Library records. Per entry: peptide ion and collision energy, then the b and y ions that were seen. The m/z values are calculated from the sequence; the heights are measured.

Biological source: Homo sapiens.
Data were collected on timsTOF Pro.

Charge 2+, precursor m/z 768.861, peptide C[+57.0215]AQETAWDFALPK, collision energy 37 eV
232.08  1000 = b2; 360.13  421 = b3; 590.22  821 = b5; 661.26  441 = b6; 690.38  621 = y6; 847.34  152 = b7;
876.46  179 = y7; 962.37  662 = b8; 1048.55  414 = y9

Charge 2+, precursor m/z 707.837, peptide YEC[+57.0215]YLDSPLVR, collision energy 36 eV
293.11  739 = b2; 453.14  570 = b3; 484.32  761 = y4; 571.36  655 = y5; 686.38  718 = y6; 799.47  1000 = y7;
962.53  465 = y8; 1122.56  641 = y9

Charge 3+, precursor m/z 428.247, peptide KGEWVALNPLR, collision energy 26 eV
288.20  750 = y2; 315.17  417 = b3; 385.26  971 = y3; 499.30  441 = y4; 501.25  603 = b4; 600.31  1000 = b5;
612.38  358 = y5; 671.35  485 = b6; 683.42  794 = y6; 784.44  162 = b7; 898.48  177 = b8

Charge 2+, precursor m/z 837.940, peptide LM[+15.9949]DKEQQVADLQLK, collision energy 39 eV
388.26  882 = y3; 501.34  1000 = y4; 616.37  518 = y5; 687.40  788 = y6; 1042.59  577 = y9; 1171.63  353 = y10;
1174.54  988 = b10; 1299.73  553 = y11

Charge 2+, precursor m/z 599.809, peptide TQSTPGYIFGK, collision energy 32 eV
230.11  516 = b2; 317.15  605 = b3; 351.20  490 = y3; 464.29  1000 = y4; 684.37  357 = y6; 781.42  630 = y7;
882.47  401 = y8; 969.50  644 = y9

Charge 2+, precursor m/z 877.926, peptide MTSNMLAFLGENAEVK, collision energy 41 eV
434.17  551 = b4; 560.30  521 = y5; 565.21  1000 = b5; 746.37  939 = y7; 749.33  918 = b7; 859.45  877 = y8;
896.40  602 = b8; 1006.52  571 = y9; 1009.48  449 = b9; 1077.56  510 = y10; 1190.64  510 = y11

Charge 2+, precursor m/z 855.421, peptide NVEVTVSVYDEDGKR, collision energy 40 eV
343.16  593 = b3; 442.23  564 = b4; 543.28  607 = b5; 719.33  757 = y6; 729.38  1000 = b7; 882.40  386 = y7;
981.46  571 = y8; 1068.50  550 = y9; 1167.56  407 = y10; 1268.61  586 = y11; 1367.68  471 = y12; 1496.72  464 = y13